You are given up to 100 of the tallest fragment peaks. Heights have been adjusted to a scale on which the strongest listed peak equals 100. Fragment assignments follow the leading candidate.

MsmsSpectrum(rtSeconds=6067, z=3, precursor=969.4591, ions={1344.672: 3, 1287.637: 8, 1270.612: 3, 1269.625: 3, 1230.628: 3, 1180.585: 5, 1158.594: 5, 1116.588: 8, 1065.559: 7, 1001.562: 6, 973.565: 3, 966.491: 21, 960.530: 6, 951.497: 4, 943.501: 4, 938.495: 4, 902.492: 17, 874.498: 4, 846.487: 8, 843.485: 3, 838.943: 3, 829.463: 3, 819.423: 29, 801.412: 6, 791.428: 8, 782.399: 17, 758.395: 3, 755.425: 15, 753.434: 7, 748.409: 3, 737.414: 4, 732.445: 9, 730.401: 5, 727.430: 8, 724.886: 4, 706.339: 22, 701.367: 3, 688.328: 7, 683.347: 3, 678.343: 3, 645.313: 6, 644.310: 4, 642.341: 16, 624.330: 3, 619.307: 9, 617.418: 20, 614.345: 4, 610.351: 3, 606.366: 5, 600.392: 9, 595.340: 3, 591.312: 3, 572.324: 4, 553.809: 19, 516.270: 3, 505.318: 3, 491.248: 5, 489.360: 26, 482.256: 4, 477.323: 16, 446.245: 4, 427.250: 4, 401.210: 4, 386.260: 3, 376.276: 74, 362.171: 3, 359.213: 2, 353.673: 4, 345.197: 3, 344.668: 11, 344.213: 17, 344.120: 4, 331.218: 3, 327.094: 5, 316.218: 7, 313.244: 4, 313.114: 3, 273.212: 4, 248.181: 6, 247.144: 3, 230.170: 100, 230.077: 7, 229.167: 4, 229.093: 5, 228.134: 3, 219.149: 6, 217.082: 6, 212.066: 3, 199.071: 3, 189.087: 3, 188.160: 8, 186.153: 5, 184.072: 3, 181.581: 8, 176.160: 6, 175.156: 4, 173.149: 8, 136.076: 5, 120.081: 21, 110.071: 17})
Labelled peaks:
120.081	imm F
230.170	whole tag
316.218	a1
344.120	DNN internal
344.213	b1
362.171	FVD internal
376.276	y1
427.250	b2-CH4SO
489.360	y2
491.248	b2
591.312	a3
600.392	y3-NH3
617.418	y3
619.307	b3
642.341	b4-CH4SO
678.343	a4
688.328	b4-H2O
706.339	b4
732.445	y4
755.425	b5-CH4SO
791.428	a5
801.412	b5-H2O
819.423	b5
829.463	y5-NH3
846.487	y5
902.492	b6-CH4SO
938.495	a6
943.501	y6-NH3
960.530	y6
966.491	b6
1001.562	b7-CH4SO
1065.559	b7
1116.588	b8-CH4SO
1158.594	y8-H3PO4
1180.585	b8
1230.628	b9-CH4SO
1287.637	y9-H3PO4
1344.672	b10-CH4SO
Ranked matches:
1) (+229.16)-NM(+15.99)QSIFVDNNLES(+79.97)ENNDQLK(+229.16) [99%]
PTMs: a TMT 6/10/11-plex tag on the N-terminus, oxidation on M2, phosphorylation on S13 and a TMT 6/10/11-plex tag on K20
Chemical formula: C113[13C]8H195N30[15N]2O46PS
Theoretical neutral mass: 2905.3571 Da
Intensity explained: 62%
Bond coverage: 14 of 19
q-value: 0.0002
Protein match: Transcriptional coactivator ADA2 (PF3D7_1014600, Q8IJP9)
Protein positions: 2141-2160
Protein's organism: Plasmodium falciparum
Precursor neutral mass: 2905.355 Da
Stretches of unproven order: N9-E14

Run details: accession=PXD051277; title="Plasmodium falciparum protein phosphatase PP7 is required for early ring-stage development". The sample comes from Plasmodium falciparum 3D7. Recorded for this sample: strain: 3D7 DiCre PP7-HA:loxP; material: schizonts (saponin-lysed parasite pellet); medium: RPMI 1640 with Albumax II in human erythrocytes; extract: SMOAC phosphopeptide enrichment, basic reversed-phase fractionation; tmt channels: vehicle (DMSO) vs rapamycin-induced PP7 disruption, 5 each; fraction: fraction 4. Peptides were generated by digestion with trypsin. Measured on Orbitrap Eclipse (HCD).